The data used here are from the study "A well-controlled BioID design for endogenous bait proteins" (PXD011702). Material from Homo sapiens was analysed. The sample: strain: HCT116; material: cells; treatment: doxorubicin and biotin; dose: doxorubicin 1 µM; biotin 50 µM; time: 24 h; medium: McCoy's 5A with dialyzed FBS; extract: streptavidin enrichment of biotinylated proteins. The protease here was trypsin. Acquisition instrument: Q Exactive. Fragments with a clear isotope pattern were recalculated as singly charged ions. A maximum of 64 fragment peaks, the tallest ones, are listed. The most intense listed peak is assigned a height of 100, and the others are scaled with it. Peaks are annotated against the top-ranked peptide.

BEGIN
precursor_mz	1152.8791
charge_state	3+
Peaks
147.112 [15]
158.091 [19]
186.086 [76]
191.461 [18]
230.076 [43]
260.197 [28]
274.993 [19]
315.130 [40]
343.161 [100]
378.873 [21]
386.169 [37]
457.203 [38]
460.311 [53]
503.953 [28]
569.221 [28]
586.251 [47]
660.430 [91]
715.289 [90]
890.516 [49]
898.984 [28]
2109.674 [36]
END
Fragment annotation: {"147.112": "y1", "260.197": "y2", "460.311": "y4", "660.430": "y6", "890.516": "y8", "230.076": "b2", "343.161": "b3", "586.251": "b6", "569.221": "b6-NH3", "158.091": "internal-NA-CO", "186.086": "internal-NA", "315.130": "internal-NAE", "386.169": "internal-NAEA"}
Ranking:
  NDIGDAM(+15.99)VFCLNNAEAAEEIVDCITESLSILK, probability 0.90
Molecular formula: C146H238N36O54S3; Error: +0.2 ppm; Bonds covered: 8 of 31; Species: Homo sapiens; Order taken from the database: N1-D2, G4-A6, M7-I24, T25-E26, S27-L28, S29-I30